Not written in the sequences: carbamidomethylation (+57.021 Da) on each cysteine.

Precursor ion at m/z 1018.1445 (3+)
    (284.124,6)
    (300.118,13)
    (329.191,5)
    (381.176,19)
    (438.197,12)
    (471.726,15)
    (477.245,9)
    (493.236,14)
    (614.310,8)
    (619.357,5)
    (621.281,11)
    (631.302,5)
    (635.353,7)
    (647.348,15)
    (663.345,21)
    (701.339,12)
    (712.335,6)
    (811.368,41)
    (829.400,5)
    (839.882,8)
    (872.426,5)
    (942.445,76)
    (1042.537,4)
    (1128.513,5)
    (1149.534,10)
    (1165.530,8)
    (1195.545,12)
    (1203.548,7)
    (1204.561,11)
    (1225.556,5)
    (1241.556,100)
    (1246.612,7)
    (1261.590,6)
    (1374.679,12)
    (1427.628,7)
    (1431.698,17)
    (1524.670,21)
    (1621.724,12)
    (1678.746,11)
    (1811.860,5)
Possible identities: {"GLPGPP[+15.9949]GAPGPQGFQGPPGEP[+15.9949]GEP[+15.9949]GASGPMGPR": 0.15, "GLP[+15.9949]GPPGAPGPQGFQGPPGEP[+15.9949]GEP[+15.9949]GASGPMGPR": 0.15}
The site of the modification is ambiguous.
Assigned peaks for the leading candidate: y(3)+ (329.191), y(6)+ (614.310), y(7)+ (701.339), y(9)+ (829.400), y(10)+ (942.445), y(10)++ (471.726), y(12)+ (1128.513), y(13)+ (1241.556), y(13)++ (621.281), y(15)+ (1427.628), y(16)+ (1524.670), y(17)+ (1621.724), y(17)++ (811.368), y(18)+ (1678.746), y(18)++ (839.882), y(25)++ (1195.545), b(8)+ (663.345), b(12)+ (1042.537), b(14)+ (1246.612), b(15)+ (1374.679), b(16)+ (1431.698), b(20)+ (1811.860), a(8)+ (635.353), internal PGE (284.124), internal GEP[+15.9949] (300.118), internal PPGE (381.176), internal PGPP[+15.9949]GA (493.236)

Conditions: The sample material stems from Homo sapiens. Sample conditions: material: dermis (de-epithelialized skin); extract: 4 M guanidine hydrochloride (integral ECM fraction). Digestion: trypsin. These spectra were measured on Q Exactive.